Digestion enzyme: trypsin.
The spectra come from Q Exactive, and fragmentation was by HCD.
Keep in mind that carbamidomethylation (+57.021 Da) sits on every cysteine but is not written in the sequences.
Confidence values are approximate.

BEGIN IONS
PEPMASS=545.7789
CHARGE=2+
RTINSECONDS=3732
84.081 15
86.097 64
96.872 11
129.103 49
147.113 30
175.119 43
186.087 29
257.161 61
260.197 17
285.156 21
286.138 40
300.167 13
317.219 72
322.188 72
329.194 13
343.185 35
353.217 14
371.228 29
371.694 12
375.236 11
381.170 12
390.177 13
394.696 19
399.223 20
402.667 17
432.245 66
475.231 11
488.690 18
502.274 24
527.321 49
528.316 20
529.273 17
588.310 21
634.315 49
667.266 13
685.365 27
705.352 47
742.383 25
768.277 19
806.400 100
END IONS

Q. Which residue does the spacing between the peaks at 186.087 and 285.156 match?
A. The interval measures 99.069 and matches valine (V), residue mass 99.068.

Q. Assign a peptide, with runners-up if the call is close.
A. AGGVTASGDLSR
How sure: firm

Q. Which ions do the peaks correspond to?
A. 175.12 -> y1, 375.24 -> y3, 634.32 -> y6, 705.35 -> y7, 806.40 -> y8, 186.09 -> b3, 285.16 -> b4, 529.27 -> y5-H2O, 394.70 -> y8-H2O 2+, 257.16 -> a4, 286.14 -> internal-GDL, 86.10 -> immonium L/I